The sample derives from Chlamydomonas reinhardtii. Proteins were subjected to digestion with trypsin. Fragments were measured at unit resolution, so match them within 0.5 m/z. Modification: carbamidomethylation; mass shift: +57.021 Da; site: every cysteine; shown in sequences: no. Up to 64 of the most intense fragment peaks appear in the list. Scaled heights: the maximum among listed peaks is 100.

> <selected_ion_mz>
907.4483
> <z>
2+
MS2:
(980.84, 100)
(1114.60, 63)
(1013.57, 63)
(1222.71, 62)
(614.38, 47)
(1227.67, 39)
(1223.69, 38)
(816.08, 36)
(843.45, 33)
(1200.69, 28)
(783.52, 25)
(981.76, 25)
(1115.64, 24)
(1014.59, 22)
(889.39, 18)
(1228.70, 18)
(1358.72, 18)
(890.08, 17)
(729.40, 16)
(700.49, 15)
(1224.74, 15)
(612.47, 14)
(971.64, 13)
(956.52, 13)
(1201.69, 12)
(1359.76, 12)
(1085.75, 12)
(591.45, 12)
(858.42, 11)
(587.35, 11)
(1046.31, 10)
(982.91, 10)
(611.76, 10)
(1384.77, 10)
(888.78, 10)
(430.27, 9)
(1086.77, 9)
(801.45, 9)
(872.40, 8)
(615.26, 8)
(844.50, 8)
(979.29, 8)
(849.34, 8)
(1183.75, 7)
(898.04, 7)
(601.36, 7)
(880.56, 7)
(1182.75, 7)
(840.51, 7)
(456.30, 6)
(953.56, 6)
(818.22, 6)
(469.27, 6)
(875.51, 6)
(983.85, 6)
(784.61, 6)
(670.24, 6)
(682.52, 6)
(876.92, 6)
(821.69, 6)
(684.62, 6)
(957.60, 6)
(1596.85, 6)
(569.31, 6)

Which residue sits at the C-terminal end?
Lysine [K].

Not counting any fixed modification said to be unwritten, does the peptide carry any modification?
None.

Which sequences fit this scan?
#1 VGADLMLTGLNDPSPDAK | 99%

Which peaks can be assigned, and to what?
430.27 y4
456.30 b5
569.31 b6-H2O
587.35 b6
614.38 y6
615.26 y6 isotope
682.52 b7-H2O
700.49 b7
729.40 y7
783.52 b8-H2O
784.61 b8-H2O isotope
801.45 b8
840.51 b9-H2O
843.45 y8
844.50 y8 isotope
858.42 b9
953.56 b10-H2O
956.52 y9
957.60 y9 isotope
971.64 b10
1013.57 y10
1014.59 y10 isotope
1085.75 b11
1086.77 b11 isotope
1114.60 y11
1115.64 y11 isotope
1182.75 b12-H2O
1183.75 b12-NH3
1200.69 b12
1201.69 b12 isotope
1227.67 y12
1228.70 y12 isotope
1358.72 y13
1359.76 y13 isotope
1384.77 b14
1596.85 b16

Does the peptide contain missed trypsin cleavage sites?
Zero missed sites.

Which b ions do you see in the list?
b5, b6, b7, b8, b9, b10, b11, b12, b14 and b16.